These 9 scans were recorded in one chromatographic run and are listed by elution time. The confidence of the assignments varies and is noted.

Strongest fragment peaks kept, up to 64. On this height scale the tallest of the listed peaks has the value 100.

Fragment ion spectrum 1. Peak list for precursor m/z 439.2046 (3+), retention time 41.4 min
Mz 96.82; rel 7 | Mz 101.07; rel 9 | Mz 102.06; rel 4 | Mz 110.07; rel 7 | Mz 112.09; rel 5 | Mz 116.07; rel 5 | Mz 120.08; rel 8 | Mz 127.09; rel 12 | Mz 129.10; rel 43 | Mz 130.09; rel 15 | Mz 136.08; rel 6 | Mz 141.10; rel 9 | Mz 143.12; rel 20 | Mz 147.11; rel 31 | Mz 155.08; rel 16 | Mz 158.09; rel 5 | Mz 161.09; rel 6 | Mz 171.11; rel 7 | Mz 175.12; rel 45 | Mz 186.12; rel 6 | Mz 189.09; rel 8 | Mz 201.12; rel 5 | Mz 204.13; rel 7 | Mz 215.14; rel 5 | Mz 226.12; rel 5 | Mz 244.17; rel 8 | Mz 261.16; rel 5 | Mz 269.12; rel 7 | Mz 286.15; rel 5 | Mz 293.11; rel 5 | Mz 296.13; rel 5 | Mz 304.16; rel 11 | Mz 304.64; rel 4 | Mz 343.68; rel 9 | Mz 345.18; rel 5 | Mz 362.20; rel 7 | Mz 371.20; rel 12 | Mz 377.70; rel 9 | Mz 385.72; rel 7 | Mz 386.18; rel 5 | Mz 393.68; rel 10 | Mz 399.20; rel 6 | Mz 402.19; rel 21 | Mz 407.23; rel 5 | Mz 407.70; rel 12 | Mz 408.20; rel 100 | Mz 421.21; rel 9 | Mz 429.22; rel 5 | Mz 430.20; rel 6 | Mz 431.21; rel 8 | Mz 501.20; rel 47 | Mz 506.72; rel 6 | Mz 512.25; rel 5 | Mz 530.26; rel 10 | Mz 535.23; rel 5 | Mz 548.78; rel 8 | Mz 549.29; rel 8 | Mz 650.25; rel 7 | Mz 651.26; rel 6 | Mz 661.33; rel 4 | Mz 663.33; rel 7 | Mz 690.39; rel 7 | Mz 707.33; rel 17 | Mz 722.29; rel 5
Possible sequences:
  [+57.0215]-GRDDERPEER (50%)
  GRD[+57.0215]DERPEER (15%)
  none of these (35%)
The doubt is over which residue is modified.
Observed mass: 1314.592 Da
Ion assignments (first sequence):
immonium E 102.06
immonium R-NH3 112.09
y1-NH3 158.09
y1 175.12
y2-H2O 286.15
y2 304.16
y5++ 343.68
b3 386.18
y6-H2O++ 399.20
y6++ 408.20
b4 501.20
b8++ 506.72
y4-H2O 512.25
y4 530.26

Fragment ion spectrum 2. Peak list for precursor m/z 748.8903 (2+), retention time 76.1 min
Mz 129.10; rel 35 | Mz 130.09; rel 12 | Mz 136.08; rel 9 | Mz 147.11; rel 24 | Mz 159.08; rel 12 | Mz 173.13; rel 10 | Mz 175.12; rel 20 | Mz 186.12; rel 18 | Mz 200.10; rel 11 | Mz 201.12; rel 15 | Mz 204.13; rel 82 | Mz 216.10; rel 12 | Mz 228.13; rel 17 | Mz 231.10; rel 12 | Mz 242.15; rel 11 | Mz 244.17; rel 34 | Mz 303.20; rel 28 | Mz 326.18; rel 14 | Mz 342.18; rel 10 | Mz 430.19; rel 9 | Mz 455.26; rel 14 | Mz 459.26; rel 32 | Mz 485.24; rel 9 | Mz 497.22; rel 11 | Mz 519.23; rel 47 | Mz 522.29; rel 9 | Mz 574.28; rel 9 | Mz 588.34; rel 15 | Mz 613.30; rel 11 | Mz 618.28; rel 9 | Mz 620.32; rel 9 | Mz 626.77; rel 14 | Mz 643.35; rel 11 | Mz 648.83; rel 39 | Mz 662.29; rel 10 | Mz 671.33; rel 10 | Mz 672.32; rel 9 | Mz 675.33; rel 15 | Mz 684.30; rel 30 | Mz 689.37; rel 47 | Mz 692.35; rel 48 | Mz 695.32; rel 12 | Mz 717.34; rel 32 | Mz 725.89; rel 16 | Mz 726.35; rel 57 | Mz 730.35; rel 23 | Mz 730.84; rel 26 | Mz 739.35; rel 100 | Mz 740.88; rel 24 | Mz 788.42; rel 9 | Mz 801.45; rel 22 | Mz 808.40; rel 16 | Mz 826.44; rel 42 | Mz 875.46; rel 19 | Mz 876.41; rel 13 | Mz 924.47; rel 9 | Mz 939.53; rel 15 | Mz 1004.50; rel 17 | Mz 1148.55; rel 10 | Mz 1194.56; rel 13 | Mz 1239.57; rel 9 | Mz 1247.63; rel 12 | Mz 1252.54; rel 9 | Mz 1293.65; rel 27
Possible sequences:
  LSGGDQLHTGT[+27.9949]VVGK (85%)
  none of these (15%)
Molecular formula: C63H105N19O23; Monoisotopic mass: 1495.7631 Da; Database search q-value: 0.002; Observed mass: 1495.766 Da
Ion assignments:
y1-H2O 129.10
y1-NH3 130.09
y1 147.11
a2 173.13
y2-H2O 186.12
b2 201.12
y2 204.13
y3 303.20
b5 430.19
y6 588.34
y12++ 620.32
y13++ 648.83
b7 671.33
y7 689.37
y14++ 692.35
b8 808.40
y8 826.44
y9 939.53
b12 1194.56
b13 1293.65

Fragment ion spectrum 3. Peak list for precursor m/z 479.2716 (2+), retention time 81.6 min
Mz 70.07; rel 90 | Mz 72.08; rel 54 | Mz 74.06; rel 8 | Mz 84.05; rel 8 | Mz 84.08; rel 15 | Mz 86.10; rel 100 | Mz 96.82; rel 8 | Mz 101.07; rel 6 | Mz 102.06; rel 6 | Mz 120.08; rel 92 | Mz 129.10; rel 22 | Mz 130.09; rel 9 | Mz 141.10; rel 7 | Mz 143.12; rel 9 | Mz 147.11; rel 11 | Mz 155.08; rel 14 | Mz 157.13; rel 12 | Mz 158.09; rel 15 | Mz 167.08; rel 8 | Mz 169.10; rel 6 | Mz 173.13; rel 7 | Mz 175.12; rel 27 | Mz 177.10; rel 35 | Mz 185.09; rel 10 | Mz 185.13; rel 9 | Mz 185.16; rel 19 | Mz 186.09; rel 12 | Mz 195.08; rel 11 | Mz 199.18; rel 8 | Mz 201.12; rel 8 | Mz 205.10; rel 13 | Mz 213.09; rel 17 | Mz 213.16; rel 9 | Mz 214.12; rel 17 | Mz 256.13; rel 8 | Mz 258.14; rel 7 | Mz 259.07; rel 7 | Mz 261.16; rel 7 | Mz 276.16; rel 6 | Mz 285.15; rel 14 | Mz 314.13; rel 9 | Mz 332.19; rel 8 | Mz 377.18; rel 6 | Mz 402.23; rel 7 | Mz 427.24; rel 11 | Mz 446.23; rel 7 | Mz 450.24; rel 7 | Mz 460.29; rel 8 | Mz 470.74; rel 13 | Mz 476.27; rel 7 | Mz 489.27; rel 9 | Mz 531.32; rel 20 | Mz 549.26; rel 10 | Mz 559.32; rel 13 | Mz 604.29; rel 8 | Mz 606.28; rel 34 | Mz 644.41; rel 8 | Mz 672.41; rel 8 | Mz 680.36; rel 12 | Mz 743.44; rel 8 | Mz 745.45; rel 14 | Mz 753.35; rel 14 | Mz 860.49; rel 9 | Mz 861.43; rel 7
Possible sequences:
  PDTIATAIR (99%)
Molecular formula: C41H72N12O14; Monoisotopic mass: 956.5291 Da; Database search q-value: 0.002; Observed mass: 956.529 Da
Ion assignments:
immonium P 70.07
immonium T 74.06
immonium L/I 86.10
y1-NH3 158.09
y1 175.12
a2 185.09
b2-H2O 195.08
b2 213.09
b3 314.13
y4 460.29
y5 531.32
y6 644.41
y7 745.45
y8 860.49

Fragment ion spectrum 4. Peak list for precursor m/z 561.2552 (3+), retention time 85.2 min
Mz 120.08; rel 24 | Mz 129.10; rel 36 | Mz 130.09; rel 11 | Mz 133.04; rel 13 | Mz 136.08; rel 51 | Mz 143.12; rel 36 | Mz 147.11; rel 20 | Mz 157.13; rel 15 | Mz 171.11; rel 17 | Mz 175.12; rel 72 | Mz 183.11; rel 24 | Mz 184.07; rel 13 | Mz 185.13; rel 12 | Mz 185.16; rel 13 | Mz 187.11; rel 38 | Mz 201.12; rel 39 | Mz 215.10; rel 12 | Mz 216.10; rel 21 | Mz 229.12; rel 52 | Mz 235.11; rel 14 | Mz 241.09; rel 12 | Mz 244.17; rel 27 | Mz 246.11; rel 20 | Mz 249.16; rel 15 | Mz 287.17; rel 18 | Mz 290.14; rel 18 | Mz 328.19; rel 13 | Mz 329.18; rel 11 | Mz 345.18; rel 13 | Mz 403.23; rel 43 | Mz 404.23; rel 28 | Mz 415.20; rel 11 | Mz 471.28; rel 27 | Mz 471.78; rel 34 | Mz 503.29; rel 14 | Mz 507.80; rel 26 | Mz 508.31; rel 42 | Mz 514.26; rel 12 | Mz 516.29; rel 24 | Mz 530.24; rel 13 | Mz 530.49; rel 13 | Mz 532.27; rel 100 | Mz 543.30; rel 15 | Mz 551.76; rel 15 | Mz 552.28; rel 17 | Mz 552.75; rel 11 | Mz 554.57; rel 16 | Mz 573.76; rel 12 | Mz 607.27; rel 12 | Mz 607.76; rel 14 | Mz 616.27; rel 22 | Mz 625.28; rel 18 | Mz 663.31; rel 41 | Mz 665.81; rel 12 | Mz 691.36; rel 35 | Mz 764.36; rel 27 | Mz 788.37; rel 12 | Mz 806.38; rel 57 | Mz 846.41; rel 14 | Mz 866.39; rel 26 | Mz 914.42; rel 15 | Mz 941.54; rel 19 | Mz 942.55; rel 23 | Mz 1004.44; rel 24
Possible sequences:
  LDVSGM[+57.0215]SGNTMEIDR (30%)
  [+57.0215]-LDVSGMSGNTMEIDR (25%)
  none of these (45%)
The doubt is over which residue is modified.
Observed mass: 1680.744 Da
Ion assignments (first sequence):
y1 175.12
a2 201.12
b2 229.12
y2 290.14
y3 403.23
y4-H2O 514.26
y4 532.27
y5 663.31
y6 764.36
y9-H2O 1004.44

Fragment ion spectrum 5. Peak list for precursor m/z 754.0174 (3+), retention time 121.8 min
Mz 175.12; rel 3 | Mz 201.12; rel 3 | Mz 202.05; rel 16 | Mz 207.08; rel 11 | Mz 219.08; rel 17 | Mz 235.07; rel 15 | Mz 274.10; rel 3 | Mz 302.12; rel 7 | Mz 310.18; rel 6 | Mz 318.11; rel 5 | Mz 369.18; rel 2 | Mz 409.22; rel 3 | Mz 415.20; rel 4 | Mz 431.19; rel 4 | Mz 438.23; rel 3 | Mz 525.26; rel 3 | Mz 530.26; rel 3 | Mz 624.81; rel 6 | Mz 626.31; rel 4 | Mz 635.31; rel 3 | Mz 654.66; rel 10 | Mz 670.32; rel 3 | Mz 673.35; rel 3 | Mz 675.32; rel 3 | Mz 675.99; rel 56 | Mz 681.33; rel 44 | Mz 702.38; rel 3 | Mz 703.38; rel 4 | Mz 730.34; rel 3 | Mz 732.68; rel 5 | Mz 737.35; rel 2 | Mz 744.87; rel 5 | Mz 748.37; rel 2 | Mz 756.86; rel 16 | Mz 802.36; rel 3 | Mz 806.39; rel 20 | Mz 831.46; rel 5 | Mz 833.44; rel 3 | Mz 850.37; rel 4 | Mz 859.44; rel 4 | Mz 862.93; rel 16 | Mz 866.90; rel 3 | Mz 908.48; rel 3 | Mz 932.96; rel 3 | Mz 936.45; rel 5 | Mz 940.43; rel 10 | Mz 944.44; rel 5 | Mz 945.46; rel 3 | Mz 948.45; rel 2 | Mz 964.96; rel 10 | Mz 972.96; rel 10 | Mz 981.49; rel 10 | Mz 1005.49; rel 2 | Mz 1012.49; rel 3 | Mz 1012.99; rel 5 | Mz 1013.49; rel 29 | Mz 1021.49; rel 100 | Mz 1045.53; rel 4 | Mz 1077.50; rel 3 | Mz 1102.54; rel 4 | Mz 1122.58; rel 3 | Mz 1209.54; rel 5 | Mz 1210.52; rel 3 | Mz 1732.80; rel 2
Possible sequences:
  AM[+31.9898]PGM[+15.9949]LVFRPGDANETSGAYK (85%)
  none of these (15%)
Molecular formula: C96H150N26O33S2; Monoisotopic mass: 2259.0300 Da; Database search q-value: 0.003; Observed mass: 2259.030 Da
Ion assignments:
a2 207.08
b2 235.07
internal PGM[+15.9949] 302.12
y2 310.18
internal M[+31.9898]PG 318.11
y7-H2O++ 369.18
internal PGM[+15.9949]L 415.20
y4 438.23
y5 525.26
y6 626.31
y19+++ 675.99
y20+++ 730.34
prec-CH4SO+++ 732.68
y7-H2O 737.35
y14++ 756.86
y15++ 806.39
y16++ 862.93
y18-CH4SO++ 932.96
y17++ 936.45
y9 940.43
y18++ 964.96
y19-CH4SO++ 981.49
y19++ 1013.49
y12 1209.54

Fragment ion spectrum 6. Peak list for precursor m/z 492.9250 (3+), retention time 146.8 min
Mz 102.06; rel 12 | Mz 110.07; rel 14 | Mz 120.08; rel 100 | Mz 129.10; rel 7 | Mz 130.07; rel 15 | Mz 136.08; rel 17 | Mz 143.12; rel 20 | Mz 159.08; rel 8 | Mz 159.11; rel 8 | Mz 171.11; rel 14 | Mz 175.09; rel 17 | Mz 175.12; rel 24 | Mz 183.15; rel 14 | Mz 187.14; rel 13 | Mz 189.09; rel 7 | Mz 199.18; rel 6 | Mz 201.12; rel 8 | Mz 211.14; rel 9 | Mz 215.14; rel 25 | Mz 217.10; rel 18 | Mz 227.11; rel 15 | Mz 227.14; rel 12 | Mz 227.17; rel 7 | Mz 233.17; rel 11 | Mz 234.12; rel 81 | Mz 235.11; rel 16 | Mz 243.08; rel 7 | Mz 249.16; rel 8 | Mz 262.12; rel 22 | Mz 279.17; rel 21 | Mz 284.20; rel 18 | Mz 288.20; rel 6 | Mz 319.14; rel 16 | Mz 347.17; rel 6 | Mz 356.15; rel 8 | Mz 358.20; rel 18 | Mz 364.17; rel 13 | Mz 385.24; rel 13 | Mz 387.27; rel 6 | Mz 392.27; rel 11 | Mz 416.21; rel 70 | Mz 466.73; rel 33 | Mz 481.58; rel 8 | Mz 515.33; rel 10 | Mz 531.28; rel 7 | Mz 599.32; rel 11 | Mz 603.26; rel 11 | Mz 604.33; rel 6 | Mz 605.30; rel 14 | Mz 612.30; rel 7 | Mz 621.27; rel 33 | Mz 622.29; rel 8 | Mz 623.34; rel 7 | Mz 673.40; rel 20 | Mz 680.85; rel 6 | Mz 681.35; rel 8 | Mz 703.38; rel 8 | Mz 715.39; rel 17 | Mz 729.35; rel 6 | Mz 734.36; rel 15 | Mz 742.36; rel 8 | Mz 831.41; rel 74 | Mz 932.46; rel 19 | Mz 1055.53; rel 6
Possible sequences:
  NFGLLTPIEQHHA (99%)
Molecular formula: C67H101N19O19; Monoisotopic mass: 1475.7521 Da; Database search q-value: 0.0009; Observed mass: 1475.753 Da
Ion assignments:
immonium E 102.06
immonium H 110.07
immonium F 120.08
internal GL-CO 143.12
internal GL 171.11
internal PI-CO 183.15
internal LT-CO 187.14
internal LL-CO 199.18
internal PI 211.14
internal LT 215.14
y2 227.11
internal LL 227.17
a2 234.12
b2 262.12
internal GLL 284.20
b3 319.14
y3 364.17
internal GLLT 385.24
y7++ 416.21
y8++ 466.73
y11-H2O++ 599.32
y5-H2O 603.26
internal PIEQH 605.30
y5 621.27
y6 734.36
internal PIEQHH 742.36
y7 831.41
y8 932.46

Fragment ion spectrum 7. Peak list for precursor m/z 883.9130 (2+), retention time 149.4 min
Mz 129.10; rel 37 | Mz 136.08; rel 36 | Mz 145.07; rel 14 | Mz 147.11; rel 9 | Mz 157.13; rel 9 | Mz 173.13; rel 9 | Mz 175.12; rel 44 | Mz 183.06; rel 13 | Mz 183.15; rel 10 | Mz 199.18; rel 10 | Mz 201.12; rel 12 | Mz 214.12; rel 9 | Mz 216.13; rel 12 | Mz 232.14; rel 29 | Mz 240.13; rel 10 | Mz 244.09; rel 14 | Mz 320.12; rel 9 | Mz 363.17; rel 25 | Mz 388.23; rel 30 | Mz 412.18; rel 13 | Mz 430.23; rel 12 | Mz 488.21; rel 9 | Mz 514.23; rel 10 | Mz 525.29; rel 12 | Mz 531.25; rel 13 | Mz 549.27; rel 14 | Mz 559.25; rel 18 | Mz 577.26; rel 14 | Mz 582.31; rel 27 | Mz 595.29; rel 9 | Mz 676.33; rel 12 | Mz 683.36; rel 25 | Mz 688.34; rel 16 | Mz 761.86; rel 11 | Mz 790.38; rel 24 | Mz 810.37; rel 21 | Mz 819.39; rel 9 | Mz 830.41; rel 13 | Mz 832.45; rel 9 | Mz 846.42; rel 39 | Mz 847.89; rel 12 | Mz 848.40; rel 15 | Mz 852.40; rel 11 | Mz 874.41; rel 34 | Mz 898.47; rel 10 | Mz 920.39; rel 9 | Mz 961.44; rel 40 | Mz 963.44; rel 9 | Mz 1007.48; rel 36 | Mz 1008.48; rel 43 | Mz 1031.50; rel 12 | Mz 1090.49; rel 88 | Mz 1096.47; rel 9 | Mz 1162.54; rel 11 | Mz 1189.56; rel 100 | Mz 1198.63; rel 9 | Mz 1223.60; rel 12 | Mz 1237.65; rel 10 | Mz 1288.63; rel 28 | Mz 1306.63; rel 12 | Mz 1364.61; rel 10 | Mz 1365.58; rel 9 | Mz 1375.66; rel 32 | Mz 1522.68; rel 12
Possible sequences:
  AN[+0.9840]GFSVVEDYTGHGVGR at M+1 (90%)
Molecular formula: C76H112N22O27; Monoisotopic mass: 1764.8067 Da; Observed mass: 1765.811 Da (M+1 peak)
Ion assignments:
immonium Y 136.08
y1 175.12
internal GVG 214.12
y2 232.14
b3 244.09
internal N[+0.9840]GF 320.12
y4 388.23
y5 525.29
a6 549.27
b6-H2O 559.25
b6 577.26
y6 582.31
y11++ 595.29
b7 676.33
y7 683.36
y13++ 688.34
y14++ 761.86
y15++ 790.38
y8 846.42
y16++ 847.89
prec-H2O++ 874.41
b9 920.39
y9 961.44
y10 1090.49
y11 1189.56
y12 1288.63
y13 1375.66

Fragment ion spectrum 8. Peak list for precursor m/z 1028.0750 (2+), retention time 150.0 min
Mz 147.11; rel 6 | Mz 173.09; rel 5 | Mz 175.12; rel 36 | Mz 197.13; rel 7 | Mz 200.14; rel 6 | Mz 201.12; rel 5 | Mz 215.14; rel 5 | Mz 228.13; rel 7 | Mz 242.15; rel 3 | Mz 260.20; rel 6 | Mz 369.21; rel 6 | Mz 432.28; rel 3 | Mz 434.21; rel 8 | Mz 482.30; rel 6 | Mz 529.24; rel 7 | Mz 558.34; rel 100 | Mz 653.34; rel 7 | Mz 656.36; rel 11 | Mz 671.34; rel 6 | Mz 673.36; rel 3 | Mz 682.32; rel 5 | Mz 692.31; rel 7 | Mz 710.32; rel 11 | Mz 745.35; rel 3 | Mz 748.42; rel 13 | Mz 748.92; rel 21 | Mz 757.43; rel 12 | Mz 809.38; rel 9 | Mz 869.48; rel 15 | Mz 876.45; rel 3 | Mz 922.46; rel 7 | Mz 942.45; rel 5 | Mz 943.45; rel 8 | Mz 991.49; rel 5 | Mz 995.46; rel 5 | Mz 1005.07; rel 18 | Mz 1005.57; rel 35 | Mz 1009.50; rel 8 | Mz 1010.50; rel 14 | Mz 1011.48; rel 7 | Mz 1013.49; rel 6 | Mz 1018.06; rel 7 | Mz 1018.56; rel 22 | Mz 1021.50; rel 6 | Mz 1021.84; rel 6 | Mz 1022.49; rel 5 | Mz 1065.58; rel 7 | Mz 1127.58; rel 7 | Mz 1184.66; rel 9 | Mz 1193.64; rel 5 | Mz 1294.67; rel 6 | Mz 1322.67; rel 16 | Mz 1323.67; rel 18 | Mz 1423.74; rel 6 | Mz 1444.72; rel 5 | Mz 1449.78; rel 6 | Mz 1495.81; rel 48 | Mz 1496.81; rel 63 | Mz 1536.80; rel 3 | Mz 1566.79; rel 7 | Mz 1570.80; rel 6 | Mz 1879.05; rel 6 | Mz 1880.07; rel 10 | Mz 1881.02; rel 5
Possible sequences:
  TAITLLETQGRPVDAQALR at M+2 (90%)
Molecular formula: C88H153N27O29; Monoisotopic mass: 2052.1328 Da; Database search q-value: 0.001; Observed mass: 2054.135 Da (M+2 peak)
Ion assignments:
b2 173.09
y1 175.12
internal PV 197.13
internal IT 215.14
b4-H2O 369.21
b5-H2O 482.30
y5 558.34
y12++ 656.36
y6 673.36
y8 869.48
prec-H2O++ 1018.06
prec-NH3++ 1018.56
y10-NH3 1065.58
b11 1184.66
y11-NH3 1193.64
y12-NH3 1294.67
b14 1495.81
b14 M+1 1496.81
y14-NH3 1536.80

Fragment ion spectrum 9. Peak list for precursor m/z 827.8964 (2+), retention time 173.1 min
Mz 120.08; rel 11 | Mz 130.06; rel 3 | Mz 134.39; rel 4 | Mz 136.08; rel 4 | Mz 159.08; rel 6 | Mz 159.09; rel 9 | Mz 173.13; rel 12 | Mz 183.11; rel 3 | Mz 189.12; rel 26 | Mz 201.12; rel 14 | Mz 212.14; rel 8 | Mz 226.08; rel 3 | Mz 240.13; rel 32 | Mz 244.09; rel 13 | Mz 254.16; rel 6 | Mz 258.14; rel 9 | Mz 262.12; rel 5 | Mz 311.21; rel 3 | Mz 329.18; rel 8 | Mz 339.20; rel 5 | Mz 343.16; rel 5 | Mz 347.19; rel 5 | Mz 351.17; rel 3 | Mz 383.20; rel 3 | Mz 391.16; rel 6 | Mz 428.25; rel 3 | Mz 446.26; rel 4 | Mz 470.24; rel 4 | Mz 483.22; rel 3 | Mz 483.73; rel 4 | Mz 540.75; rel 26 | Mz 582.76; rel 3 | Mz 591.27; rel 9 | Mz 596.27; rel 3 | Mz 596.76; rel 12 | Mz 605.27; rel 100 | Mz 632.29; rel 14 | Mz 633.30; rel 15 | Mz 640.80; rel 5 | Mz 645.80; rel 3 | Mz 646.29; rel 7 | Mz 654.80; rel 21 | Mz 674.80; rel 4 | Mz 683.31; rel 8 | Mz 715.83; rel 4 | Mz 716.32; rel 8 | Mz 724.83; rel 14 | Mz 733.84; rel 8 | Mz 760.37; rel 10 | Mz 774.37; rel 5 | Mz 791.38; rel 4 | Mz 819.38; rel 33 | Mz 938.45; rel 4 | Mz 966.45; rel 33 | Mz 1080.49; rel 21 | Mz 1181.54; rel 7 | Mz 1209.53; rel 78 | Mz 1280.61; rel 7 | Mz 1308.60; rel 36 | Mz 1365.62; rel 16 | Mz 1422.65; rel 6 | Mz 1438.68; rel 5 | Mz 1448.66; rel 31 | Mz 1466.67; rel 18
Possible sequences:
  RPESYWFNEVGTVA (99%)
Molecular formula: C76H107N19O23; Monoisotopic mass: 1653.7787 Da; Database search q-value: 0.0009; Observed mass: 1653.778 Da
Ion assignments:
immonium F 120.08
immonium Y 136.08
internal GT 159.08
immonium W 159.09
internal TV-CO 173.13
internal TV-H2O 183.11
y2 189.12
internal TV 201.12
internal NE-H2O 226.08
internal VGT-H2O 240.13
internal NE 244.09
b2 254.16
internal VGT 258.14
internal FN 262.12
y4-H2O 329.18
internal NEV 343.16
y4 347.19
b3 383.20
internal FNE 391.16
y5-H2O 428.25
y5 446.26
b4 470.24
b7++ 483.73
b8++ 540.75
b9-H2O++ 596.27
b9-NH3++ 596.76
b9++ 605.27
b5 633.30
b10-H2O++ 645.80
b10-NH3++ 646.29
b10++ 654.80
b11-NH3++ 674.80
b11++ 683.31
b12-H2O++ 724.83
b12++ 733.84
b13-H2O++ 774.37
a6 791.38
b6 819.38
a7 938.45
b7 966.45
b8 1080.49
a9 1181.54
b9 1209.53
b10 1308.60
b11 1365.62
a12 1438.68
b12-H2O 1448.66
b12 1466.67

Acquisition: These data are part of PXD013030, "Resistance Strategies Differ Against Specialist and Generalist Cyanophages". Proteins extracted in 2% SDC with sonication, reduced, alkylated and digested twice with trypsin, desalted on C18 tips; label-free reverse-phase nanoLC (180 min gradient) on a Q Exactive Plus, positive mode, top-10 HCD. Peptides were produced with trypsin as the protease. Which fragmentation method? HCD.